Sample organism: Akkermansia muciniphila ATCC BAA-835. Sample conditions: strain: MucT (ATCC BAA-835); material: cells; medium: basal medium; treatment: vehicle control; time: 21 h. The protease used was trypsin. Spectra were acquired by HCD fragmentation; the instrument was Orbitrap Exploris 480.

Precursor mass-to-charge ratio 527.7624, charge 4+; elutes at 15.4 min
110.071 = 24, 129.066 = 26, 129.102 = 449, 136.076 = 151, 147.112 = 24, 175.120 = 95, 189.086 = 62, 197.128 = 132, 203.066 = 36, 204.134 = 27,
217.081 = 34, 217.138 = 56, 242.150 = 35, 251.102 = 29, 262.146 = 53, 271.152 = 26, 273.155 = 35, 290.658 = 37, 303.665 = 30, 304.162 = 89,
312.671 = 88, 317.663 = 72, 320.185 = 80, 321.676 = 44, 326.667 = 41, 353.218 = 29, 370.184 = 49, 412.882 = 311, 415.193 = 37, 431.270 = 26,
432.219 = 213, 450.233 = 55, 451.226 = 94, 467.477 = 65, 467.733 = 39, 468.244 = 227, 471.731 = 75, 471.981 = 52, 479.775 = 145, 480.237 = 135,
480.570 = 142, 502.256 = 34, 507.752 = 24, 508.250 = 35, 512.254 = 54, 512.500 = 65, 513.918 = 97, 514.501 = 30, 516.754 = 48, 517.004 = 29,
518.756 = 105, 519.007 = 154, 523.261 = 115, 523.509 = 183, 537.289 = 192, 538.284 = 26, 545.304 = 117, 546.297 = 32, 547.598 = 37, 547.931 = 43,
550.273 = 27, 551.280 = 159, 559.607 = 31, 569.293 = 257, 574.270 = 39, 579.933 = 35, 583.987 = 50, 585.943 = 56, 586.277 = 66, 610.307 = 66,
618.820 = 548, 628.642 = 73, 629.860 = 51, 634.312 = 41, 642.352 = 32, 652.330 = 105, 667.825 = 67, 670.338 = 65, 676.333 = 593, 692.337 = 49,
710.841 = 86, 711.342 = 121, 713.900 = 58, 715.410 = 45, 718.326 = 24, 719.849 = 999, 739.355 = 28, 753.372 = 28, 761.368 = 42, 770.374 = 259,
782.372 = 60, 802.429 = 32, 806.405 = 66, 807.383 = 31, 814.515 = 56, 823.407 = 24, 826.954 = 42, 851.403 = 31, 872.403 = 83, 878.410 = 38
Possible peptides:
#1 (-17.03)-QIKDTTSDYDREKLQER | very high
Formula: C88H142N26O34
Calculated mass: 2107.0182 Da
Mass error: +1.1 ppm
Share of listed intensity explained: 74%
Cleavages seen: 14 of 16
Organism: Akkermansia muciniphila
Measured neutral mass: 2107.020 Da
Residues the ladder does not order: Q1-I2, R11-E12
Annotated peaks: 175.120: y1; 304.162: y2; 432.219: y3; 545.304: y4; 273.155: y4++; 479.775: y7++; 320.185: y7+++; 537.289: y8++; 618.820: y9++; 412.882: y9+++; 676.333: y10++; 451.226: y10+++; 719.849: y11++; 480.237: y11+++; 770.374: y12++; 513.918: y12+++; 547.598: y13+++; 878.410: y14++; 585.943: y14+++; 628.642: y15+++; 471.731: y15++++; 353.218: b3; 468.244: b4; 569.293: b5; 670.338: b6; 872.403: b8; 718.326: b12++; 782.372: b13++; 559.607: b14+++; 415.193: y3-NH3; 610.307: y9-NH3++; 667.825: y10-NH3++; 710.841: y11-H2O++; 711.342: y11-NH3++; 761.368: y12-H2O++; 450.233: b4-H2O; 551.280: b5-H2O; 652.330: b6-H2O; 326.667: b6-H2O++; 739.355: b7-H2O; 370.184: b7-H2O++; 197.128: a2; 523.261: precursor-H2O++++; 523.509: precursor-NH3++++; 189.086: TS internal; 203.066: SD internal; 217.081: DT internal; 242.150: LQ internal; 136.076: imm(Y); 471.981: y15++++ M+1; 480.570: y11+++ M+1; 547.931: y13+++ M+1; 586.277: y14+++ M+1